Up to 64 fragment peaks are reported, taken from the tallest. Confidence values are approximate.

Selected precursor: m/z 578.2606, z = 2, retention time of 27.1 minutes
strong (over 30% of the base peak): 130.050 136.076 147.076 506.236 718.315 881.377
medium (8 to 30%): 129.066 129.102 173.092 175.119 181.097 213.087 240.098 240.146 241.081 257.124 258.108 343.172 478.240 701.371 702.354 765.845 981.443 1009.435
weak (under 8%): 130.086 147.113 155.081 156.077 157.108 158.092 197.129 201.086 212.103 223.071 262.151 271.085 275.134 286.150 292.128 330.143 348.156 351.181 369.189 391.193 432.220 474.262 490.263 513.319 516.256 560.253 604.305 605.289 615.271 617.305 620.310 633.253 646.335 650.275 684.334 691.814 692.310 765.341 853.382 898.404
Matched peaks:
147.076,y1
275.134,y2
650.275,y5
343.172,b3
506.236,b4
718.315,b6
881.377,b7
1009.435,b8
129.066,y1-H2O
130.050,y1-NH3
257.124,y2-H2O
258.108,y2-NH3
633.253,y5-NH3
478.240,a4
853.382,a7
981.443,a8
213.087,PD internal
292.128,YQ internal
136.076,immonium Y
Peptide: RGEYPDYQQ (confidence 99%)
Calculated mass: 1154.4993 Da; Precursor mass error: +6.4 ppm; Explained intensity: 61%; Bonds covered: 5 of 8; Observed mass: 1154.507 Da; Residues the ladder does not order: R1-E3, P5-D6

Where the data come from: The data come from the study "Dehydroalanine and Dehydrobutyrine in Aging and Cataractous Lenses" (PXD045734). The biological material was derived from Homo sapiens. Recorded for this sample: material: lens fiber cells; extract: urea-insoluble fraction; lens region: outer nucleus. Protease: trypsin. Data were collected with HCD fragmentation on Q Exactive.